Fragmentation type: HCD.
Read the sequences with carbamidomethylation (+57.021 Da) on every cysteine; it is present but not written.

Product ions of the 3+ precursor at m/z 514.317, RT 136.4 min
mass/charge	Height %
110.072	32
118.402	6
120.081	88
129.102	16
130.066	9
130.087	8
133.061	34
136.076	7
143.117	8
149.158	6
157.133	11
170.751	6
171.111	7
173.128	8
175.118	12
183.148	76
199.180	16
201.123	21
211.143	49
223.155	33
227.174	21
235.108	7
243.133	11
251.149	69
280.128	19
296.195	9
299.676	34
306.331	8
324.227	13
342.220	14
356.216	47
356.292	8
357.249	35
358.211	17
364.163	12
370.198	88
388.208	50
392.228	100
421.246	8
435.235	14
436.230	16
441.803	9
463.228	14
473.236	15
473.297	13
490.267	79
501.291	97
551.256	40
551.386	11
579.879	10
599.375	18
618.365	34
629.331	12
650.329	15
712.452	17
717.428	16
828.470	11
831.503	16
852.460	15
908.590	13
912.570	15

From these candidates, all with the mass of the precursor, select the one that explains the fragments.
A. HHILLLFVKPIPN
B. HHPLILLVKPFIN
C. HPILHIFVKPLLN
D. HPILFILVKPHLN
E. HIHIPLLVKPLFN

It is E, HIHIPLLVKPLFN. Matched fragment ions of the b and y series: 4 for A, 7 for B, 4 for C, 2 for D and 10 for E.

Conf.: near certain, 99%
Peak labels: 133.061: y1 | 280.128: y2 | 490.267: y4 | 618.365: y5 | 717.428: y6 | 251.149: b2 | 388.208: b3 | 501.291: b4 | 299.676: b5^2 | 356.216: b6^2 | 473.236: y4-17 | 370.198: b3-18 | 223.155: a2 | 473.297: a4 | 183.148: internal IP-28 | 199.180: internal LL-28 | 211.143: internal IP | 227.174: internal LL | 324.227: internal IPL | 358.211: internal PLF | 551.386: internal PLLVK | 110.072: imm(H) | 120.081: imm(F)